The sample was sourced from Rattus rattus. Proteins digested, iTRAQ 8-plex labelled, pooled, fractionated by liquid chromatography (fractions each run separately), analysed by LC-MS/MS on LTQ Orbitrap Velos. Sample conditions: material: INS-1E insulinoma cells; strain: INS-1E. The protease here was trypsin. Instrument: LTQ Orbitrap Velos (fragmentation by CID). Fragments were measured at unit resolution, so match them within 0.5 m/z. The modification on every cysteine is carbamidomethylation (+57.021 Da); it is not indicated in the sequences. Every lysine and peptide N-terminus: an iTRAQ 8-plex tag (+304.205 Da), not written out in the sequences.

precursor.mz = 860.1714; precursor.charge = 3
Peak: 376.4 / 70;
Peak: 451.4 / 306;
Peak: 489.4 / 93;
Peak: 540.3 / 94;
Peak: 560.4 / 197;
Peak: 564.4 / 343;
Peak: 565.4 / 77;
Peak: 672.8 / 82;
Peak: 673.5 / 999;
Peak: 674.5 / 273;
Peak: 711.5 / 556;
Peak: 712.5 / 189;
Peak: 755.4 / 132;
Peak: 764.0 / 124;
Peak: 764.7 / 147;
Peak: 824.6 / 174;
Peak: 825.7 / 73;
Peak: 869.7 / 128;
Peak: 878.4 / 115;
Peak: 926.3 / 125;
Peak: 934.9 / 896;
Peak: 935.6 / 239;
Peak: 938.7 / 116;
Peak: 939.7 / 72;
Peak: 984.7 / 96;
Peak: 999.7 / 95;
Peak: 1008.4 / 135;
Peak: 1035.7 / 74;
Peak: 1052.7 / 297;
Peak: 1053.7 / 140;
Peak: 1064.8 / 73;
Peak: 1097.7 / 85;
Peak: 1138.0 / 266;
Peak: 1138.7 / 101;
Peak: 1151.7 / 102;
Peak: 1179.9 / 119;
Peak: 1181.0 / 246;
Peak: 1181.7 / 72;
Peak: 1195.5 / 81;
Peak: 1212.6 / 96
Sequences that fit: {"AIAIPVDLDSQVNNLFLK": "secure, 99%"}
Modified residues: only the fixed ones
Error: -2.6 ppm
Intensity explained: 75%
Cleavages seen: 14 of 17
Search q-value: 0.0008
Protein: Inositol 1,4,5-trisphosphate-gated calcium channel ITPR1 (Itpr1, P29994)
Order taken from the database: P5-V6, D9-Q11
Fragment ions: b1+ at 376.4 | y1+ at 451.4 | b2+ at 489.4 | b3+ at 560.4 | y2+ at 564.4 | y2+ M+1 at 565.4 | b4+ at 673.5 | b4+ M+1 at 674.5 | y3+ at 711.5 | y3+ M+1 at 712.5 | b12++ at 764.0 | y4+ at 824.6 | y4+ M+1 at 825.7 | b6+ at 869.7 | b14++ at 878.4 | b15++ at 934.9 | y5+ at 938.7 | y5+ M+1 at 939.7 | b7+ at 984.7 | b16++ at 1008.4 | y6-NH3+ at 1035.7 | y6+ at 1052.7 | y6+ M+1 at 1053.7 | b17++ at 1064.8 | b8+ at 1097.7 | y7+ at 1151.7